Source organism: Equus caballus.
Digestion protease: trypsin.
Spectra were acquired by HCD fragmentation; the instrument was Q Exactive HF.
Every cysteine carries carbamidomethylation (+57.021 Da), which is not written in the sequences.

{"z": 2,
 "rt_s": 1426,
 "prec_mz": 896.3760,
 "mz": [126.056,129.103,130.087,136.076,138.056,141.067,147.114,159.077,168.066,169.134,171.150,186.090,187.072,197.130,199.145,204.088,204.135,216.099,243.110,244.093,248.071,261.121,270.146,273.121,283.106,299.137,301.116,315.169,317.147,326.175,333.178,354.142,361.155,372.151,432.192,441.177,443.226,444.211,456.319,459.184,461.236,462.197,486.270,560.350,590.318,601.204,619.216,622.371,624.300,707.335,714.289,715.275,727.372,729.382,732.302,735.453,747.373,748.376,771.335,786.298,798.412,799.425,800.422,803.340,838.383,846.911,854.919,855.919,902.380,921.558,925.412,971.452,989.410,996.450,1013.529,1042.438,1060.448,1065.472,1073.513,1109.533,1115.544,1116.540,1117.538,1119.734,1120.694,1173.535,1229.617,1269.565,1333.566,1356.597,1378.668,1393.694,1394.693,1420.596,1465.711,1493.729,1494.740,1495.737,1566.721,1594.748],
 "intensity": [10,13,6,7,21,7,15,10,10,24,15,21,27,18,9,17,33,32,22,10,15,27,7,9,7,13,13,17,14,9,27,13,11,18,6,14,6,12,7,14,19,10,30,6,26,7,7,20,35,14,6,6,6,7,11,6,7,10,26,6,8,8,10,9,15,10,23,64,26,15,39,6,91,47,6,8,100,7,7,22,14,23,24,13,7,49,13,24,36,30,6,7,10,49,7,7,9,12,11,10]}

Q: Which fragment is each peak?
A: y1 +K at 147.114 | y2 +G at 204.135 | y3 +E at 333.178 | y4 +Q at 461.236 | y5 +Y at 624.300 | y6 +M(ox) at 771.335 | y7 +M at 902.380 | y8 +S at 989.410 | y9 +A at 1060.448 | y10 +L at 1173.535 | y11 +C at 1333.566 | y12 +S at 1420.596 | b2 +AD at 187.072 | b3 +G at 244.093 | b4 +Q at 372.151 | b5 +S at 459.184 | b6 +C at 619.216 | b7 +L at 732.302 | b8 +A at 803.340 | y1-H2O at 129.103 | y1-NH3 at 130.087 | y3-H2O at 315.169 | y4-H2O at 443.226 | y4-NH3 at 444.211 | y6-CH4SO at 707.335 | y7-CH4SO at 838.383 | y8-CH4SO at 925.412 | y9-CH4SO at 996.450 | y9-H2O at 1042.438 | y10-CH4SO at 1109.533 | y11-CH4SO at 1269.565 | y12-CH4SO at 1356.597 | b4-H2O at 354.142 | b5-H2O at 441.177 | b6-H2O at 601.204 | b7-H2O at 714.289 | b7-NH3 at 715.275 | a2 at 159.077 | a3 at 216.099 | int(GQ) at 186.090 | int(SC) at 248.071 | int(GQS) at 273.121 | int(DGQ) at 301.116 | int(SCL) at 361.155 | int(SCLA) at 432.192 | imm. Y at 136.076

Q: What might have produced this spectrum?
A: ADGQSCLASMM(ox)YQEGK
Confidence in the match: probable, 95%
Also possible: ADGQSCLASM(ox)MYQEGK (outside chance, 5%)

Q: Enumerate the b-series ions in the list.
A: b2, b3, b4, b5, b6, b7 and b8.

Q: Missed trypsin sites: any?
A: No site was missed.